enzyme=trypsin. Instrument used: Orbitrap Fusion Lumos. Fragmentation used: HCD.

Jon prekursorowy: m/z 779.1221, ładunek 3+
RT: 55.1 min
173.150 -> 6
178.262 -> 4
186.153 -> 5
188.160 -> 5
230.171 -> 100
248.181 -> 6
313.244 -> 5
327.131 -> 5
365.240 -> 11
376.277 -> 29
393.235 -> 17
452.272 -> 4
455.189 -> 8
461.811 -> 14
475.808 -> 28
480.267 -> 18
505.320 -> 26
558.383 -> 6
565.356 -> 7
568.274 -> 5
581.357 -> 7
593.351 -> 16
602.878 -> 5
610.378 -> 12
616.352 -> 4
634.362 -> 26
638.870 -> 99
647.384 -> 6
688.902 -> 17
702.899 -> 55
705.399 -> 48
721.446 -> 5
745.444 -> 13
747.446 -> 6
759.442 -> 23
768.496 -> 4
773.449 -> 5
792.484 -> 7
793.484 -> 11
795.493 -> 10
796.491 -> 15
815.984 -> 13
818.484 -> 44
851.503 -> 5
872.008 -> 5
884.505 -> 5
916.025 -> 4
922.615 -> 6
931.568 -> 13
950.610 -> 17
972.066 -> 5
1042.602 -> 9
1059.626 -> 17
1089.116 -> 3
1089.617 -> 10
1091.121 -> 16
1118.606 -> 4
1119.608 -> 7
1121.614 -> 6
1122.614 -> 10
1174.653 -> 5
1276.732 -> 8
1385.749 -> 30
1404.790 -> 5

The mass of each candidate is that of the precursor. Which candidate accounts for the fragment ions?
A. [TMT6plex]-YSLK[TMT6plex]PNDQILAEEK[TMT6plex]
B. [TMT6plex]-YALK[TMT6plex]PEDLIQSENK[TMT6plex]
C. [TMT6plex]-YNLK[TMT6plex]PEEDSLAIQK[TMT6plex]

[TMT6plex]-YSLK[TMT6plex]PNDQILAEEK[TMT6plex], option A. Count the b and y ions that match: 25 for A, 3 for B and 3 for C.

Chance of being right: 0.99
Annotation: 376.277: y_1, 505.320: y_2, 634.362: y_3, 705.399: y_4, 818.484: y_5, 931.568: y_6, 1059.626: y_7, 1174.653: y_8, 1385.749: y_10, 872.008: y_11(2+), 972.066: y_13(2+), 393.235: b_1, 480.267: b_2, 593.351: b_3, 950.610: b_4, 475.808: b_4(2+), 581.357: b_6(2+), 1276.732: b_7, 638.870: b_7(2+), 1404.790: b_8, 702.899: b_8(2+), 759.442: b_9(2+), 815.984: b_10(2+), 851.503: b_11(2+), 916.025: b_12(2+), 616.352: y_3-H2O, 1042.602: y_7-NH3, 365.240: a_1, 452.272: a_2, 565.356: a_3, 922.615: a_4, 773.449: p-NH3(3+), 327.131: int PND, 455.189: int PNDQ, 558.383: int SLK[TMT6plex], 568.274: int PNDQI, 230.171: cleaved tag